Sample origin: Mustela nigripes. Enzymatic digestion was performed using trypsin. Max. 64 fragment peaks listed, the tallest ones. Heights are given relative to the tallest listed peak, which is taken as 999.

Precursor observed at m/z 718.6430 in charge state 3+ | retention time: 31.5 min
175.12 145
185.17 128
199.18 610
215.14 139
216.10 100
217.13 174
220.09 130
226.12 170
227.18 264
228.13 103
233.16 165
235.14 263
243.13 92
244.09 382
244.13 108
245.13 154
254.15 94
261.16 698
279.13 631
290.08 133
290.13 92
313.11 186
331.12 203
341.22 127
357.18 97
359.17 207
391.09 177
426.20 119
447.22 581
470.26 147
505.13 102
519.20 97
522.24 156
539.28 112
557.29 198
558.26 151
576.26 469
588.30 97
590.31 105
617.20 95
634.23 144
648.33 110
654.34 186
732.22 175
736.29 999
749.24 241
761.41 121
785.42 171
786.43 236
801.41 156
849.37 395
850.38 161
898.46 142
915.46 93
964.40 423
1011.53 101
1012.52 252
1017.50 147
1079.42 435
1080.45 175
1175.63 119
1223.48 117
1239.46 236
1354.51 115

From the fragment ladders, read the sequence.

The precursor is at m/z 718.6430, its charge is 3+, and its neutral mass is 2152.907 Da.

Stepping through the y ions from the C-terminus, beginning from water plus a proton (19.018):
y2 261.16: +242.14 = a gap (could be E + L/I, or K + N, in either order)
y 447.22: +186.06 = a gap (could be W, or A + D, or E + G, in either order)
y 576.26: +129.04 = E
y 736.29: +160.03 = C(+57.02)
y 849.37: +113.08 = L/I
y 964.40: +115.03 = D
y 1079.42: +115.02 = D
y 1239.46: +160.04 = C(+57.02)
From the last y ion up to MH+: 914.45 = an unassigned stretch

Start at 1.007 (a proton) and follow the b series from the N-terminus:
b2 227.18: +226.17 = perhaps L/I + L/I
b3 341.22: +114.04 = N
b4 470.26: +129.04 = E
b5 557.29: +87.03 = S
b6 654.34: +97.05 = P
b7 801.41: +147.07 = F
b8 915.46: +114.05 = N

So far the sequence reads [gap 226.17]NESPFNC(cam)DDLC(cam)E[gap 186.06][gap 242.14], with masses in place of the unread parts. Mass does not tell L from I, so L stands for either.

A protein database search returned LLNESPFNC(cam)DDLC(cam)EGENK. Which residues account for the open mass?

226.17 Da is LL, whose residues add up to 226.168.
186.06 Da is GE, whose residues add up to 186.064.
242.14 Da is NK, whose residues add up to 242.138.
Calculated mass 2152.904 Da; observed 2152.907 Da.

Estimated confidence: high, 99%
Assignments: 261.16 [y(2)], 447.22 [y(4)], 576.26 [y(5)], 736.29 [y(6)], 849.37 [y(7)], 964.40 [y(8)], 1079.42 [y(9)], 1239.46 [y(10)], 227.18 [b(2)], 341.22 [b(3)], 470.26 [b(4)], 557.29 [b(5)], 654.34 [b(6)], 801.41 [b(7)], 915.46 [b(8)], 244.13 [y(2)-NH3], 558.26 [y(5)-H2O], 539.28 [b(5)-H2O], 199.18 [a(2)], 216.10 [internal-NE-CO], 217.13 [internal-PF-CO], 228.13 [internal-LN], 244.09 [internal-NE], 245.13 [internal-PF], 290.08 [internal-C(cam)E], 313.11 [internal-NES-H2O], 331.12 [internal-NES], 357.18 [internal-LNE], 359.17 [internal-PFN], 391.09 [internal-C(cam)DD], 519.20 [internal-PFNC(cam)], 634.23 [internal-PFNC(cam)D]